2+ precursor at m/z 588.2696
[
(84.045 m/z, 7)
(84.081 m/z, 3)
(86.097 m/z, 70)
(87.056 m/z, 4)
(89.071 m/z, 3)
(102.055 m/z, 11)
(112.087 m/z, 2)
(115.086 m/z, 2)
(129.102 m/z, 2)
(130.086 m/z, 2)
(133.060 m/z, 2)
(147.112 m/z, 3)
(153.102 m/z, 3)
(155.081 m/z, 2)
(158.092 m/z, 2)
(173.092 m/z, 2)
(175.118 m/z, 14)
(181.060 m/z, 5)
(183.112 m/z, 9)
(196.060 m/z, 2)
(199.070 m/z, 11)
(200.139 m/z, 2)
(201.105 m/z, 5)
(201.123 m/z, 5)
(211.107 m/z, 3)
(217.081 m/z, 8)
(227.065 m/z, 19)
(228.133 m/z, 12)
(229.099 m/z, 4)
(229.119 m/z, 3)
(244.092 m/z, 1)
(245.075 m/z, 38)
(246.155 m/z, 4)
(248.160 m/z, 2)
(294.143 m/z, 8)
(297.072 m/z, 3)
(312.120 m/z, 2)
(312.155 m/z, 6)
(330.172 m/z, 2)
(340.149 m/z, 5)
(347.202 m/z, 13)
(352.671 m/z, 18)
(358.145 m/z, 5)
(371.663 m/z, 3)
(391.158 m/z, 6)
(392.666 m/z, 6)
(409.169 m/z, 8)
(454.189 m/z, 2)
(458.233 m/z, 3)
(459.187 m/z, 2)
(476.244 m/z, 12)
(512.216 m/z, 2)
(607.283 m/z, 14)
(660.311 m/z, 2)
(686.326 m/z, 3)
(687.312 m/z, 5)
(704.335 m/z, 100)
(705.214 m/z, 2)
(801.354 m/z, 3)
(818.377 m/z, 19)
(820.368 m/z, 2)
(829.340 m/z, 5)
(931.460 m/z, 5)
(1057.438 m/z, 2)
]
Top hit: EDLNPMETAR
Reliability: high, 99%
Modified residues: none
Theoretical neutral mass: 1174.5288 Da
Precursor error: -3.6 ppm
Matched intensity: 80%
Bond coverage: 8 of 9
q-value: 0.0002
Source protein: Chromosomal partitioning protein ParB (parB, A0A0K2G720)
Measured neutral mass: 1174.525 Da
Labelled peaks:
mz,ion
175.118,y1 +R
246.155,y2 +A
347.202,y3 +T
476.244,y4 +E
607.283,y5 +M
704.335,y6 +P
352.671,y6++
818.377,y7 +N
931.460,y8 +L
245.075,b2 +ED
829.340,b7
158.092,y1-NH3
330.172,y3-NH3
458.233,y4-H2O
686.326,y6-H2O
687.312,y6-NH3
801.354,y7-NH3
227.065,b2-H2O
340.149,b3-H2O
454.189,b4-H2O
102.055,a1
217.081,a2
155.081,int(TA-H2O)
173.092,int(TA)
200.139,int(LN-CO)
201.105,int(PM-CO)
201.123,int(DL-CO)
228.133,int(LN)
229.099,int(PM)
229.119,int(DL)
459.187,int(PMET)
84.045,imm E-H2O
86.097,imm L/I
87.056,imm N
112.087,imm R-NH3

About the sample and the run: Source organism: Nitrospira moscoviensis. Sample details: run type: fraction series; strain: M-1; genome: NZ_CP011801.1; material: cells; medium: NOB mineral salts medium with nitrite; setting: membrane bioreactor, steady state; extract: soluble protein fraction, high pH reversed-phase fractionated; fraction: high pH fraction 2. Digestion of the proteins employed trypsin. The measurements were made on Q Exactive.